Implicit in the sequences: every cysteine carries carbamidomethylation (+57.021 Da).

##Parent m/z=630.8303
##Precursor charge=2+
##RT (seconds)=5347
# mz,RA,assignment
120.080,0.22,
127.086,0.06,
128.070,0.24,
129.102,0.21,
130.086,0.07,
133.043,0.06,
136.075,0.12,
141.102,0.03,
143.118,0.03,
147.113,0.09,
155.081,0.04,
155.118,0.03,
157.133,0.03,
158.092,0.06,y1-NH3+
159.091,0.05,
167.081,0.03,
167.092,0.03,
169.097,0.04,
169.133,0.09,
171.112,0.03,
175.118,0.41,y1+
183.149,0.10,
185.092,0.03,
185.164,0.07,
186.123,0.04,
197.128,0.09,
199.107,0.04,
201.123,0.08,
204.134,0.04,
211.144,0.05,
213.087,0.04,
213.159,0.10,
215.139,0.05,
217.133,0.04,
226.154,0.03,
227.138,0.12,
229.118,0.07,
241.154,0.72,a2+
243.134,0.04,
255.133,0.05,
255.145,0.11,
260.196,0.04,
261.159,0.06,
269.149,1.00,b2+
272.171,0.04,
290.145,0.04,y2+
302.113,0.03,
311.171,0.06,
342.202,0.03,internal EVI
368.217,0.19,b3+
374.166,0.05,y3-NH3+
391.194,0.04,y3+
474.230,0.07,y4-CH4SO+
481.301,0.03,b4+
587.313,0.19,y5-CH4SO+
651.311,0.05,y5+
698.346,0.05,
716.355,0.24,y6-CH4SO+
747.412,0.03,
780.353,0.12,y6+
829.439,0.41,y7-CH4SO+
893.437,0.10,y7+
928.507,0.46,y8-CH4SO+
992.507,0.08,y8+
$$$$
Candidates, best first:
#1 (+26)-IEVIEIM(ox)TDR: 85%
Intensity explained: 59%; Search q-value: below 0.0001; Neutral mass: 1259.646 Da; Residues whose order the peaks leave open: I1-E2, I6-M7

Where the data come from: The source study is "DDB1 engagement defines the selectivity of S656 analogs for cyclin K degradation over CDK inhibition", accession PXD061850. This sample is of Homo sapiens origin. The study characterises S656, a molecular glue degrader that drives CRL4-dependent degradation of cyclin K, found in a phenotypic screen of primary acute myeloid leukemia specimens. Whole-proteome mass spectrometry compared OCI-AML5 cells treated for 5 hours with 8 µM S656 or DMSO vehicle in biological triplicate. The sample: strain: OCI-AML5; material: cells. The proteins had been digested by trypsin. Acquired on Q Exactive HF with HCD.